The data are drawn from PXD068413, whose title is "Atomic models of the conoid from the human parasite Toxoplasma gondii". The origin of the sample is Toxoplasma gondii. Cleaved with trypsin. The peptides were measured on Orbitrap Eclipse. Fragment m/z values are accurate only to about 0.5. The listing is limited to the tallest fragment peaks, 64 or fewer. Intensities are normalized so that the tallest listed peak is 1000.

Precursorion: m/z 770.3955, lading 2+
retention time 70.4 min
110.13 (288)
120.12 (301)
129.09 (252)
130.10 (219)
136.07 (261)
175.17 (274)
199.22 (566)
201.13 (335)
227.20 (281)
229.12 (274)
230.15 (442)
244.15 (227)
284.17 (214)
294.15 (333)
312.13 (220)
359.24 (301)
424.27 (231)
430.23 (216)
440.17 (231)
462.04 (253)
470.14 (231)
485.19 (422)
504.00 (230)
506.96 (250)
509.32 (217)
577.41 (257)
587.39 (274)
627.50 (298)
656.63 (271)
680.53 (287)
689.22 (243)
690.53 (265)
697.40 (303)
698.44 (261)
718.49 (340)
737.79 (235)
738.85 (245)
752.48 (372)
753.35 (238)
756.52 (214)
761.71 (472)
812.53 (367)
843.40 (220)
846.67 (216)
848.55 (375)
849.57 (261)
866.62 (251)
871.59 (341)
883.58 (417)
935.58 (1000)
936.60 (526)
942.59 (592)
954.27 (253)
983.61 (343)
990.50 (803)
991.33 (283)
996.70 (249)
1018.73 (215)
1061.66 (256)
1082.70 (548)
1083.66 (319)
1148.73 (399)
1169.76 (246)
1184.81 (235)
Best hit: EVTQFSSALM[+15.9949]GVVR
Est. probability: 0.99
Modified residues: oxidation on M10; Monoisotopic mass: 1538.7763 Da; Error: +0.1 ppm; Intensity explained: 29%; Cleavages seen: 7 of 13; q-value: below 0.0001; Neutral mass: 1538.776 Da; Order not fixed by the main ion series: E1-V2, T3-Q4, S7-A8, M10-V13
Assigned peaks: 935.58 is y9; 1082.70 is y10; 936.60 is y9 isotope; 848.55 is y8; 201.13 is a2; 1083.66 is y10 isotope; 120.12 is imm. F; 175.17 is y1; 587.39 is b5-H2O; 229.12 is b2; 656.63 is y12++; 690.53 is y6; 849.57 is y8 isotope; 577.41 is y5; 440.17 is b4-H2O; 312.13 is b3-H2O; 430.23 is y4 or a4